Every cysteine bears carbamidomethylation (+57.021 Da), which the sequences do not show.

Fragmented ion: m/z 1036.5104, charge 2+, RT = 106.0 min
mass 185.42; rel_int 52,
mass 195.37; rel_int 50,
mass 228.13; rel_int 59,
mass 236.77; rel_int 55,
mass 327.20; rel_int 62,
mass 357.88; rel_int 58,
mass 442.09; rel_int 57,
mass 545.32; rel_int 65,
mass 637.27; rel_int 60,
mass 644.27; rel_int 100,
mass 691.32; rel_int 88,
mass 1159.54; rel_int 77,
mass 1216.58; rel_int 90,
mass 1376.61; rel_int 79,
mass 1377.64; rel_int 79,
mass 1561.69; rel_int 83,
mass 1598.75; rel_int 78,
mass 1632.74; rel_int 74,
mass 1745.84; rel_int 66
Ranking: {"GGIVLANACGPCIGQWDRK": "90%"}
Chemical formula: C88H142N28O26S2
Theoretical neutral mass: 2071.0091 Da
Mass error: -1.4 ppm
Cleavages seen: 6 of 18
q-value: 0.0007
Protein's organism: Homo sapiens
Order taken from the database: G1-I3, N7-A8, G10-K19
Fragment assignments: {"y10": 1216.58, "y13": 1561.69, "y11": 1376.61, "y14": 1632.74, "y15": 1745.84, "b4": 327.20, "b3": 228.13}

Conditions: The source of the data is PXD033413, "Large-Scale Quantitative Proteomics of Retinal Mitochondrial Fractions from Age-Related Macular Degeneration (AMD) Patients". The specimen is from Homo sapiens. Sample conditions: material: retinal pigment epithelium, organelle-enriched fraction; clinical group: no AMD (Minnesota Grading System stage 1). enzyme=trypsin. The spectra were recorded on Orbitrap Fusion Lumos.